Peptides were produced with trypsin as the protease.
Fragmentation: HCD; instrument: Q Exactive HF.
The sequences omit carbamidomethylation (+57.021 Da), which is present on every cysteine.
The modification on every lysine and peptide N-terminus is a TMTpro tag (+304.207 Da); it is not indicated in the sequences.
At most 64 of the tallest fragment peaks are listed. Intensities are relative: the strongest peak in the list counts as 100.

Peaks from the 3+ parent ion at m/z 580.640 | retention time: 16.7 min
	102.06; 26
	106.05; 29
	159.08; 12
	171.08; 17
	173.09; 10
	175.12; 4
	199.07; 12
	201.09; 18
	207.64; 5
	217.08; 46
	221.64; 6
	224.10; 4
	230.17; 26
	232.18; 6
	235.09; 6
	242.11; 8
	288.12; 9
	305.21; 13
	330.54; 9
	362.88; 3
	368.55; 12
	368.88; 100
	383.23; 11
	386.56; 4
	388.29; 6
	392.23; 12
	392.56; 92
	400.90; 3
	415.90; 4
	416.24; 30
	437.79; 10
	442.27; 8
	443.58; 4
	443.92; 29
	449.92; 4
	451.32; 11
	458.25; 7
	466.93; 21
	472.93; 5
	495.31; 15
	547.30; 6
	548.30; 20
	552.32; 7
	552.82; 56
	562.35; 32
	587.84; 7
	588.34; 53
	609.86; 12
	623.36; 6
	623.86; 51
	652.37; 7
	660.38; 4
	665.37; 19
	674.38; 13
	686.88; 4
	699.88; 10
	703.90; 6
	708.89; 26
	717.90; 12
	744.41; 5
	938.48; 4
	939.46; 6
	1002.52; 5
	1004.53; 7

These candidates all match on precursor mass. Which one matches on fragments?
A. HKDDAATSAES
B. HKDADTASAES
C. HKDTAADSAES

Choice A, HKDDAATSAES. How many b and y ions match? 11 for A, 9 for B and 8 for C.

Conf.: firm, 99%
Explained peaks:
106.05: y1
235.09: y2
442.27: b1
221.64: b1++
437.79: b2++
495.31: b3++
552.82: b4++
588.34: b5++
623.86: b6++
674.38: b7++
717.90: b8++
217.08: y2-H2O
288.12: y3-H2O
665.37: b7-H2O++
708.89: b8-H2O++
744.41: b9-H2O++
102.06: immonium E
305.21: tag ion